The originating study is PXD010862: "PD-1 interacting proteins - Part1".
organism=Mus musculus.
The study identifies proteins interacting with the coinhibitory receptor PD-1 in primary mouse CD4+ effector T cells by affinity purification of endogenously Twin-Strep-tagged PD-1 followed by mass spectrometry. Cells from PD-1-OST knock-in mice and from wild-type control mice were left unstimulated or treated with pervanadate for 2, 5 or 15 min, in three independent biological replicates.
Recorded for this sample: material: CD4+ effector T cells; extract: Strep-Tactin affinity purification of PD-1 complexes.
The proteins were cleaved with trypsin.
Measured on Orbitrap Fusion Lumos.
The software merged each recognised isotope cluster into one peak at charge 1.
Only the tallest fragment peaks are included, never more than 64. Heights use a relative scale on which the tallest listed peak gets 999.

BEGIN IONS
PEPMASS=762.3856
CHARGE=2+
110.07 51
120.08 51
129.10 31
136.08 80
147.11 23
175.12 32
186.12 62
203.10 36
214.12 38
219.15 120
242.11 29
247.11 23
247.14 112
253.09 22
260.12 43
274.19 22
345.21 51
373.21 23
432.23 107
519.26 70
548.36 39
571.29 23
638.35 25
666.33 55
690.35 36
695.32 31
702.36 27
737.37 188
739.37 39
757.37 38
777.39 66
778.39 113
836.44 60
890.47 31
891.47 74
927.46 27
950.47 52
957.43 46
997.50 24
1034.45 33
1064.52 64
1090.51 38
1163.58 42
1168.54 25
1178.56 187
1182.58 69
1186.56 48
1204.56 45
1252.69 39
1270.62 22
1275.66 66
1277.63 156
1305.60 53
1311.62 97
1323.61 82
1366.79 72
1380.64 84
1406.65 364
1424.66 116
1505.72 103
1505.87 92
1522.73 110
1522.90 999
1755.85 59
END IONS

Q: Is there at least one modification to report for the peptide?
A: No, nothing to report.

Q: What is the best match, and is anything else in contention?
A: FVVNNNVAFSPGMK
Estimated confidence: very high

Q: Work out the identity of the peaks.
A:
| m/z | ion |
|---|---|
| 147.11 | y1 |
| 432.23 | y4 |
| 519.26 | y5 |
| 666.33 | y6 |
| 737.37 | y7 |
| 836.44 | y8 |
| 950.47 | y9 |
| 1064.52 | y10 |
| 1178.56 | y11 |
| 1277.63 | y12 |
| 247.14 | b2 |
| 129.10 | y1-18 |
| 219.15 | a2 |
| 242.11 | SPG internal |
| 120.08 | immonium F |